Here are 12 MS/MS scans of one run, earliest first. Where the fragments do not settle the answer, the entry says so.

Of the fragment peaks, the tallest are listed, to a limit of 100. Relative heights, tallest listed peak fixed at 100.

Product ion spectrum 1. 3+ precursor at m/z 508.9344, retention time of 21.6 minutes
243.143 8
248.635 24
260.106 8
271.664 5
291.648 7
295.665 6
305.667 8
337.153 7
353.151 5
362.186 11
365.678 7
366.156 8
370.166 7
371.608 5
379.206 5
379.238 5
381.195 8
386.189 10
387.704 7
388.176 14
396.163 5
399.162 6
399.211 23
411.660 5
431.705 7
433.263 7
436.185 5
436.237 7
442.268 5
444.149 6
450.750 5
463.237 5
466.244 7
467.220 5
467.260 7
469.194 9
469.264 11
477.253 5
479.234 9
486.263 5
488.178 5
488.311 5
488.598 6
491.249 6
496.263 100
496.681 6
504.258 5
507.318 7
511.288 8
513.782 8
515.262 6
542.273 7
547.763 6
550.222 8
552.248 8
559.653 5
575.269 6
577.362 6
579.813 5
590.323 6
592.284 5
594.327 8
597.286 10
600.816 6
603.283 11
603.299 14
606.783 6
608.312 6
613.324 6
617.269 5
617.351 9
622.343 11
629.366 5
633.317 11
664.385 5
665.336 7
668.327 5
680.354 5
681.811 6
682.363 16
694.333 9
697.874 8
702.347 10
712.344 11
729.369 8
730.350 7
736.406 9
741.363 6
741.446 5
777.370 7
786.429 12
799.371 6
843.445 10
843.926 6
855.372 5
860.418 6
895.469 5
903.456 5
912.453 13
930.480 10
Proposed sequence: LQHYTSISVPSHR
Estimated confidence: secure
Error: -2.0 ppm
Cleavages seen: 7 of 12
Residues whose order the peaks leave open: L1-H3, T5-S6, S11-R13
Peak assignments:
248.635: y4^2+
362.186: b3-17
365.678: b6^2+
379.206: b3
381.195: y3-18
399.211: y3
479.234: y4-17
496.263: y4
515.262: b9^2+
542.273: b4
633.317: y11-18^2+
665.336: y6-17
682.363: y6
712.344: b6-18
730.350: b6
843.445: b7
912.453: b8-18
930.480: b8

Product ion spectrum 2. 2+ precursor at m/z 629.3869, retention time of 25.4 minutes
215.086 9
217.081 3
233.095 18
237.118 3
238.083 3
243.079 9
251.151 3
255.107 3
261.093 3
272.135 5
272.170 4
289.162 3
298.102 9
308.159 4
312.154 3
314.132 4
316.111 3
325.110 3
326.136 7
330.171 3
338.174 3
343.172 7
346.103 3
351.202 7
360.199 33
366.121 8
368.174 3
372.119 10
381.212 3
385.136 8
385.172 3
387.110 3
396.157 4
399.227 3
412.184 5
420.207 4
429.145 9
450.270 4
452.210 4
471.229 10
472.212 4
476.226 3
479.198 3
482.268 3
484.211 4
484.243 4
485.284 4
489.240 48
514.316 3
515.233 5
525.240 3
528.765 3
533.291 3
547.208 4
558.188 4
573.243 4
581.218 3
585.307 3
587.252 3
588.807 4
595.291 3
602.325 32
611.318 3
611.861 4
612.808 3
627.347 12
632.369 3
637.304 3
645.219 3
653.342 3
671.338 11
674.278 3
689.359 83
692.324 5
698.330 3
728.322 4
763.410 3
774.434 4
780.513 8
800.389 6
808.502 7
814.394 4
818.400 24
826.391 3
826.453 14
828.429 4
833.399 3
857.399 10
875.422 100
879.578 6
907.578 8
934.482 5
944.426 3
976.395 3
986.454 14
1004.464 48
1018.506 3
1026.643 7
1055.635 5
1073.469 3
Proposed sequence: KAERPLIVFGK
Estimated confidence: probable
Error: -1.0 ppm
Cleavages seen: 3 of 10
Residues whose order the peaks leave open: K1-R4, P5-I7, F9-K11
Peak assignments:
312.154: b3-17
351.202: y3
450.270: y4
485.284: b4
780.513: a7
808.502: b7
879.578: a8
907.578: b8

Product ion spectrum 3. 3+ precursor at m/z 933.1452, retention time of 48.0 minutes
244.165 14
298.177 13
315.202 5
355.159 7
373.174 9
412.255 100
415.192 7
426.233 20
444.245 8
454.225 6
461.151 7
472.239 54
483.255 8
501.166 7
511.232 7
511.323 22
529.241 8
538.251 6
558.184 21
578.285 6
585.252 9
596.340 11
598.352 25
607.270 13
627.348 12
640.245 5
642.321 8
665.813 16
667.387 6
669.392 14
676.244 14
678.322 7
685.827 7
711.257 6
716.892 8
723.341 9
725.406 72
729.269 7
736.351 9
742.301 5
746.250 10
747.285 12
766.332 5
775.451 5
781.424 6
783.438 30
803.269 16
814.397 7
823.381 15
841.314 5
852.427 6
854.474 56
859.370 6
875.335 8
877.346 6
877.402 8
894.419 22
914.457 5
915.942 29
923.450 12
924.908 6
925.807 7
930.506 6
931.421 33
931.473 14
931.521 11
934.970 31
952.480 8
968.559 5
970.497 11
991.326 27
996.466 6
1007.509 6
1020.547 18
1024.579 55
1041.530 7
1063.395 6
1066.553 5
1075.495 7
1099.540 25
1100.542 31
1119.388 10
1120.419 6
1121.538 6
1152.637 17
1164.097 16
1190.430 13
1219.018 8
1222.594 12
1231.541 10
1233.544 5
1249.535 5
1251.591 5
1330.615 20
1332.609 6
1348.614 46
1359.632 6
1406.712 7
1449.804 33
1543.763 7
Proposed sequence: SLGDVPSSSSASSSVPVTQGIANASVPAPK
Estimated confidence: secure
Error: -0.1 ppm
Cleavages seen: 15 of 29
Residues whose order the peaks leave open: S1-D4, P6-S12, S13-V15, P16-V17, G20-I21, P29-K30
Peak assignments:
244.165: y2
298.177: y3-17
315.202: y3
355.159: b4-18
373.174: b4
412.255: y4
426.233: internal PVTQ
444.245: a5
454.225: b5-18
472.239: b5
483.255: internal PVTQG
511.323: y5
596.340: internal PVTQGI
598.352: y6
627.348: y13^2+
669.392: y7
716.892: y15-17^2+
725.406: y15^2+
783.438: y8
854.474: y9
1024.579: y11
1075.495: b12
1152.637: y12
1231.541: b14-18
1330.615: b15-18
1348.614: b15
1449.804: y15

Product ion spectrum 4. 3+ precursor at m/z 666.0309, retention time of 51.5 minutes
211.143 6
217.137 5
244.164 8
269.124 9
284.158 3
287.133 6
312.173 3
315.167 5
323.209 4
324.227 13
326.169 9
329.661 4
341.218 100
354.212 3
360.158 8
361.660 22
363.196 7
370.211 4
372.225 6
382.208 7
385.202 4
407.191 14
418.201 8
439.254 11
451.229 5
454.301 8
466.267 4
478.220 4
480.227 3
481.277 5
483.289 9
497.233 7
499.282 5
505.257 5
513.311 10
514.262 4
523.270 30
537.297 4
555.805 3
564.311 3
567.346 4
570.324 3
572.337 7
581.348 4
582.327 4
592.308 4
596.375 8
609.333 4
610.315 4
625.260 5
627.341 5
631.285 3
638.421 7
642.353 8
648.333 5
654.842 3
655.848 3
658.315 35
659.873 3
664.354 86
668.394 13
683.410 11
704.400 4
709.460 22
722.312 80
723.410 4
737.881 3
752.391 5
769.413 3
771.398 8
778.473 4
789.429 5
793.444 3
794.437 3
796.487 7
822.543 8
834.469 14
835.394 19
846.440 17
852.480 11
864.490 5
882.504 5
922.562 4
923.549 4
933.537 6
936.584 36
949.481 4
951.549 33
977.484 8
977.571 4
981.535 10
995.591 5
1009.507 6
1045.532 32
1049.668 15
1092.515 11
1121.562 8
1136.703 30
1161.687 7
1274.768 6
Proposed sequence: TKPLDIPSVPILPM[Oxidation]DTSR
Estimated confidence: probable
Error: -0.1 ppm
Cleavages seen: 8 of 17
Residues whose order the peaks leave open: T1-I6, P7-S8, P10-I11, T16-R18
Peak assignments:
284.158: internal PSV
324.227: internal PIL
326.169: internal PLD
329.661: y6-64^2+
361.660: y6^2+
363.196: y3
418.201: y7^2+
439.254: internal PLDI
478.220: y4
514.262: y9-18^2+
523.270: y9^2+
537.297: b5-18
572.337: b11-18^2+
581.348: b11^2+
625.260: y5
658.315: y6-64
668.394: b6
722.312: y6
771.398: y7-64
834.469: b8-18
835.394: y7
852.480: b8
923.549: a9
933.537: b9-18
951.549: b9
981.535: y9-64
1045.532: y9
1161.687: b11
1274.768: b12

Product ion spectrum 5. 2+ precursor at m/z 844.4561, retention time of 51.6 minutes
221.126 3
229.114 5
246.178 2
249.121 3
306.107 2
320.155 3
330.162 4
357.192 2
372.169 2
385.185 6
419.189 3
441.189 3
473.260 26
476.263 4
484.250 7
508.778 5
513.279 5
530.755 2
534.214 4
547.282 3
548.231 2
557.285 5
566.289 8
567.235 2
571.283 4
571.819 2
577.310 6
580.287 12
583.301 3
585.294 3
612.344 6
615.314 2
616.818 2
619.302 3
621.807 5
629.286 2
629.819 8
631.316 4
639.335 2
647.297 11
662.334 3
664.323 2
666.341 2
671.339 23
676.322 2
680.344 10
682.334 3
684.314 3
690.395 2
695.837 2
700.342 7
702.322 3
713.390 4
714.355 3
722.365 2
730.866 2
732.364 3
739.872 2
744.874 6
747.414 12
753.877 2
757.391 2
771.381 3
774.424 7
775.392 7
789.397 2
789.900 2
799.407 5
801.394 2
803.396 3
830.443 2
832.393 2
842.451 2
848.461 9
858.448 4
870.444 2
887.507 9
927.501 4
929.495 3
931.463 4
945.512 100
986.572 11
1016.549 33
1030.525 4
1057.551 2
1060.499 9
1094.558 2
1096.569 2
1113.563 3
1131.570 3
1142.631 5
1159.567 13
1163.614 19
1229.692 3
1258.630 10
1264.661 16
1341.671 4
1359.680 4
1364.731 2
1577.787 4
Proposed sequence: ELESSGVVISQDLALK
Estimated confidence: probable
Error: -3.8 ppm
Cleavages seen: 5 of 15
Residues whose order the peaks leave open: E1-E3, S5-V7, S10-K16
Peak assignments:
372.169: b3
441.189: b4-18
684.314: b7-18
702.322: b7
757.391: y7-17
774.424: y7
801.394: b8
887.507: y8
986.572: y9
1229.692: y12

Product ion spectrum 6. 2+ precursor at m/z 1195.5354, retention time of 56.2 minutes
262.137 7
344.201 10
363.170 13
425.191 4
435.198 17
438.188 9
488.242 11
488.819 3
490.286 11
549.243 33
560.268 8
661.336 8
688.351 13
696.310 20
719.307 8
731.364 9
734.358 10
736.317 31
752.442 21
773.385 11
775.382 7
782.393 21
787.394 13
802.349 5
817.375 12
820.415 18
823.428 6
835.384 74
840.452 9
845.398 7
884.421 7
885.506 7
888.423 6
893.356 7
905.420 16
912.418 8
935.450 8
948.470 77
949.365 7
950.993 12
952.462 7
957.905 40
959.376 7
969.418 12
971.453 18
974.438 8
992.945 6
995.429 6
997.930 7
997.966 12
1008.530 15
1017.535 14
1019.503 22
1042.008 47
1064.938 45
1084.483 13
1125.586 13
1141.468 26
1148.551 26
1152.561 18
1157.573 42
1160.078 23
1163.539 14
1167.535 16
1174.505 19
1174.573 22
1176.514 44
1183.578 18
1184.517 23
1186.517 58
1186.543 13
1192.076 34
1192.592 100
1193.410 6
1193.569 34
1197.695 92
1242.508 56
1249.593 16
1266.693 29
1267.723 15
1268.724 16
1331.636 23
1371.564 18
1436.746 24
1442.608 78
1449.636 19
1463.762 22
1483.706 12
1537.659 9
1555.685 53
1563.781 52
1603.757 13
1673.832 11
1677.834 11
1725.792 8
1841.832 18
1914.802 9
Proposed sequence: M[Oxidation]LSSETAVIAETGDSWFNC[Carbamidomethyl]QK
Estimated confidence: secure
Error: -0.2 ppm
Cleavages seen: 11 of 20
Residues whose order the peaks leave open: M1-S4, E5-T6, G13-D14, S15-W16, N18-K21
Peak assignments:
435.198: b4
549.243: y4
696.310: y5
736.317: b7
817.375: b8-18
835.384: b8
905.420: y16-17^2+
948.470: b9
969.418: y7
1019.503: b10
1141.468: y9
1148.551: b11
1163.539: parent-64^2+
1186.543: parent-18^2+
1242.508: y10
1249.593: b12
1371.564: y11
1442.608: y12
1537.659: y13-18
1555.685: y13
1725.792: y15
1841.832: b17

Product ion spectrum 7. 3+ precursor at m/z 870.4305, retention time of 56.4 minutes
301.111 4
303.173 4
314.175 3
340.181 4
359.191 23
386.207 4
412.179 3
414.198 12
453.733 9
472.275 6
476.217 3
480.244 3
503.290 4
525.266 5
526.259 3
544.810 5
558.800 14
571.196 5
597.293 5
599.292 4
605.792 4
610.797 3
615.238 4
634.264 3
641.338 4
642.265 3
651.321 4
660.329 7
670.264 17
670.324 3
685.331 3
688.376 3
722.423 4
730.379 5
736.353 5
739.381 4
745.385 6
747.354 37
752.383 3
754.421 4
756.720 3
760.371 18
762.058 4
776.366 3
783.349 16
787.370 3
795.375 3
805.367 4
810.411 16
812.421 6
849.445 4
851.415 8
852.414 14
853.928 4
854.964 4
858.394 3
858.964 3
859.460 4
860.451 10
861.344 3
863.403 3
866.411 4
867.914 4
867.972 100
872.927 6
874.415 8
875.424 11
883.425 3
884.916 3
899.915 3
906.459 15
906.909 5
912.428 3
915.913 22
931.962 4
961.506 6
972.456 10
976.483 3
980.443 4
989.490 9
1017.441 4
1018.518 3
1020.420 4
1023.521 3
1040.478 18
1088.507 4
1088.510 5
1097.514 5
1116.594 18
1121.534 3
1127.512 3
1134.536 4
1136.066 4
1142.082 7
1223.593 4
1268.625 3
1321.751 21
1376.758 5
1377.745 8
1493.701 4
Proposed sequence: VHFSQHGIPLPEFMEISDIEGAR
Estimated confidence: probable
Error: -1.8 ppm
Cleavages seen: 10 of 22
Residues whose order the peaks leave open: V1-Q5, G7-I8, P9-L10, P11-F13, D18-E20, G21-R23
Peak assignments:
303.173: y3
453.733: b8^2+
558.800: b10^2+
599.292: b5
660.329: y6
736.353: b6
745.385: b13^2+
747.354: y7
795.375: y14-17^2+
852.414: y15^2+
860.451: y8
866.411: b15-18^2+
875.424: b15^2+
906.459: b8
931.962: b16^2+
972.456: y9-17
989.490: y9
1116.594: b10
1493.701: y13

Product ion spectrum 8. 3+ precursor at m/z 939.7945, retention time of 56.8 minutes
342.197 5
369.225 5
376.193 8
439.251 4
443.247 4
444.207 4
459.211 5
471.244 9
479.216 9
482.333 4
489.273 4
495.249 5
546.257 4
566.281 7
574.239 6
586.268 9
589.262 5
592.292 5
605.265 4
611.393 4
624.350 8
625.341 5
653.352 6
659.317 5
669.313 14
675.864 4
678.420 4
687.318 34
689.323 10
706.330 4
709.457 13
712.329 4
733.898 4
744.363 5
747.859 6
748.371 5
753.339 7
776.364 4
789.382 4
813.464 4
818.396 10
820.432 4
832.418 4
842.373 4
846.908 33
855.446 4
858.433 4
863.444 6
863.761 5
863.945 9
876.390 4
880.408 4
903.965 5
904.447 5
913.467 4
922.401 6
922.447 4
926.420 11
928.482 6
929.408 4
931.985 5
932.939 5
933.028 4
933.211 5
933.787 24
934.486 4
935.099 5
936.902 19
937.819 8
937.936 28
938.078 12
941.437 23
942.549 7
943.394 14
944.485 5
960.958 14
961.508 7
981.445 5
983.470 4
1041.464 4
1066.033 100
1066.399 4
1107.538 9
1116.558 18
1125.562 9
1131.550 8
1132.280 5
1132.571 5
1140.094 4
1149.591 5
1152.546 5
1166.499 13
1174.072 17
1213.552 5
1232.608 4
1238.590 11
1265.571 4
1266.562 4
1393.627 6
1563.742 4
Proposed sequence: LDLEDTPIDIGGSADGPHYNIPSAPPR
Estimated confidence: probable
Error: -0.0 ppm
Cleavages seen: 10 of 26
Residues whose order the peaks leave open: L1-D2, P7-I8, D9-I10, G12-I21, P22-A24, P25-R27
Peak assignments:
342.197: b3
369.225: y3
439.251: internal PIDI
443.247: a4
459.211: internal LEDT
471.244: b4
586.268: b5
624.350: y6
669.313: b6-18
687.318: b6
818.396: y16^2+
846.908: y17^2+
863.761: y25^3+
933.787: parent-18^3+
960.958: y19^2+
1066.033: y21^2+
1107.538: b10-18
1116.558: y22^2+
1125.562: b10
1174.072: y23^2+
1238.590: y24^2+

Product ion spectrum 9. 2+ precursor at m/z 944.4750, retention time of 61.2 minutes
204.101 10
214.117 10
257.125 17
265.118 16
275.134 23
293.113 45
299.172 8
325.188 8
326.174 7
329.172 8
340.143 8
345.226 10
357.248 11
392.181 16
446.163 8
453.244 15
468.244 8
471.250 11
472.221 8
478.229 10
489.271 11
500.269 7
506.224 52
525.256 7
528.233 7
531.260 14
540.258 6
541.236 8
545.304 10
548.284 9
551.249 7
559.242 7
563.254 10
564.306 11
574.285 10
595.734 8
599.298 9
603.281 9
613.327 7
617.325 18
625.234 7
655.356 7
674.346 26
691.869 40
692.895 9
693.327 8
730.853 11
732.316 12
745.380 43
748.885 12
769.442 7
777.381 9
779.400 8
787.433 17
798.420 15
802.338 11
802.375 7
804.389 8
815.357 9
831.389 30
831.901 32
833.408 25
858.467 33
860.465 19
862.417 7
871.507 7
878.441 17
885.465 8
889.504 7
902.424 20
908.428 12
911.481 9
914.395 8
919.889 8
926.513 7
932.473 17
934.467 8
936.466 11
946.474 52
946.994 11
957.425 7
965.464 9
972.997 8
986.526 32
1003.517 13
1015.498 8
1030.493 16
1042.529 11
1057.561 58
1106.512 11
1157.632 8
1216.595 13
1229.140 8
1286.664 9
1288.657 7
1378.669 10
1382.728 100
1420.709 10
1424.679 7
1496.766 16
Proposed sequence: YEVNPEVAQALEEAGLR
Estimated confidence: secure
Error: -1.0 ppm
Cleavages seen: 12 of 16
Residues whose order the peaks leave open: Y1-E2, E13-A14, G15-R17
Peak assignments:
214.117: internal VN
265.118: a2
293.113: b2
299.172: internal VAQ
345.226: y3
392.181: b3
478.229: a4
506.224: b4
545.304: y5
603.281: b5
674.346: y6
691.869: y13^2+
732.316: b6
748.885: y14^2+
787.433: y7
798.420: y15^2+
831.389: b7
858.467: y8
902.424: b8
986.526: y9
1030.493: b9
1057.561: y10
1382.728: y13
1496.766: y14

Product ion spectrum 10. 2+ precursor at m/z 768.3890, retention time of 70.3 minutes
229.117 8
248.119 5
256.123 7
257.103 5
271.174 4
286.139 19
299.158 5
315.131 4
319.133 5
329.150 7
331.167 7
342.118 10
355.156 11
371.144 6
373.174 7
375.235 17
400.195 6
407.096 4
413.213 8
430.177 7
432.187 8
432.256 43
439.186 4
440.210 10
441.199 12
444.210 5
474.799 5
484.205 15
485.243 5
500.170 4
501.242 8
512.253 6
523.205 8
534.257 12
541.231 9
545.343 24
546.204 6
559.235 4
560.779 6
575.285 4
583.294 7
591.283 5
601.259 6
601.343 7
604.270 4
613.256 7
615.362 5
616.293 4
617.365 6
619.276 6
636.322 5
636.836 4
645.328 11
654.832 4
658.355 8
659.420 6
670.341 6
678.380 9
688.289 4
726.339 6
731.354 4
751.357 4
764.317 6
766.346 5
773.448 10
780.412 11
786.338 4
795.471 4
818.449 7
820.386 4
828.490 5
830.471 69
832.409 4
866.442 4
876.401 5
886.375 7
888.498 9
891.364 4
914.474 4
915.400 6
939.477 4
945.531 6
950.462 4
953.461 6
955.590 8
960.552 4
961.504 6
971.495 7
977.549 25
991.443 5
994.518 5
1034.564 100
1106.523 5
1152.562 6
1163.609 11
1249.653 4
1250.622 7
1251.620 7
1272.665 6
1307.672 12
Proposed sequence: DLGSEGFGDLLGSIR
Estimated confidence: secure
Error: +0.5 ppm
Cleavages seen: 10 of 14
Residues whose order the peaks leave open: D1-L2, D9-L10, S13-R15
Peak assignments:
229.117: b2
271.174: y2-17
286.139: b3
355.156: b4-18
373.174: b4
375.235: y3
432.256: y4
484.205: b5-18
541.231: b6-18
545.343: y5
559.235: b6
645.328: y13-18^2+
688.289: b7-18
773.448: y7
830.471: y8
977.549: y9
991.443: b10
1034.564: y10
1163.609: y11
1250.622: y12
1251.620: y12 M+1
1307.672: y13

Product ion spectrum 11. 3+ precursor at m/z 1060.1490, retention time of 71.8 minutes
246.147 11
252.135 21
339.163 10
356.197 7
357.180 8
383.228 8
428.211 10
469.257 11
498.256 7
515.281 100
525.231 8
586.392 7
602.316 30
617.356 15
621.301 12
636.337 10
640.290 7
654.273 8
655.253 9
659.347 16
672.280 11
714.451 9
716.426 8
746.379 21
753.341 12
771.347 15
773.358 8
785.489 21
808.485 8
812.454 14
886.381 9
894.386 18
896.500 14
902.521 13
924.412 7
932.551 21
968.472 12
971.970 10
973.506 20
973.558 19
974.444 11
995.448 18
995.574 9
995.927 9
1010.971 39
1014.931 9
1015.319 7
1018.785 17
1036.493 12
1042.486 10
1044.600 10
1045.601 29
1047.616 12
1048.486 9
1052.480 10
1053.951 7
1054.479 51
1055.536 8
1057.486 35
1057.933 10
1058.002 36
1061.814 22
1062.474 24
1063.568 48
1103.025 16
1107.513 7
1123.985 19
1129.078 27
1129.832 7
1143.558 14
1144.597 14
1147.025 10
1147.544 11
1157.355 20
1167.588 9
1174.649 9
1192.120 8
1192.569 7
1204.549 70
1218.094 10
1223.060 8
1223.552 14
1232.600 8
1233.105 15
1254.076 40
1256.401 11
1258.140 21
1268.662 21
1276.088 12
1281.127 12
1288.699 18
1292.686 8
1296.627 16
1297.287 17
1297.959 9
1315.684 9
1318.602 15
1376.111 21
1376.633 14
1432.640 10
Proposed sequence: EALNDEVDTNSEEVVAAIMQDVDTDKDGR
Estimated confidence: uncertain
Peak assignments:
428.211: b4
525.231: b5-18
640.290: y11^2+
654.273: b6-18
655.253: b6-17
672.280: b6
753.341: b7-18
771.347: b7
886.381: b8
1054.479: parent-17^3+
1147.025: y21^2+
1204.549: y22^2+
1254.076: y23^2+
1318.602: y24^2+
1376.111: y25^2+
Further peaks fit a co-eluting peptide: AVEILEQLVETGSETMDVR (2+), giving y5 621.301, b8 896.500, y9 995.448, b9 995.574, y11 1223.552

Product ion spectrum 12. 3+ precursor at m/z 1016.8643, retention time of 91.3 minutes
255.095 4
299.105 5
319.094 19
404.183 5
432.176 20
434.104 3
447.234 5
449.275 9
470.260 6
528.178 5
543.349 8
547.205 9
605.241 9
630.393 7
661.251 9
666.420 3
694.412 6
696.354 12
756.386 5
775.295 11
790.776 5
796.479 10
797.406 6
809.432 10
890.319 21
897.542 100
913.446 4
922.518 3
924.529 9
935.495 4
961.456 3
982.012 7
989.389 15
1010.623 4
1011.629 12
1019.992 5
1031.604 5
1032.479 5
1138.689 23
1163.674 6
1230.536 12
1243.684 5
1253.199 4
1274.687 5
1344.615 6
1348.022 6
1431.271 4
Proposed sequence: [Acetyl]-M[Oxidation]EIDGGNDVQILDPELLQLPGLSPVSLK
Estimated confidence: probable
Error: -0.9 ppm
Cleavages seen: 13 of 27
Residues whose order the peaks leave open: M1-E2, Q10-I11, L12-L17, P20-L22, P24-K28
Peak assignments:
319.094: b2
404.183: a3
432.176: b3
449.275: y9^2+
470.260: internal QILD
543.349: y5
547.205: b4
630.393: y6
661.251: b6
694.412: internal PELLQL
775.295: b7
890.319: b8
897.542: y9
989.389: b9
1010.623: y10
1138.689: y11
1230.536: b11

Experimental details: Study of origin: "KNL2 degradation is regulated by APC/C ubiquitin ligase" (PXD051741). Organism: Arabidopsis thaliana. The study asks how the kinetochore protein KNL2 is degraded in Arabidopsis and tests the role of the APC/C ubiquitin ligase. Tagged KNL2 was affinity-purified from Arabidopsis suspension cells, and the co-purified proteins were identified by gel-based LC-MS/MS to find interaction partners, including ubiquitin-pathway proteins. Experimental condition: extract: IgG bead affinity purification, in-gel tryptic digest. Proteolysis was carried out with trypsin. Source instrument: maXis.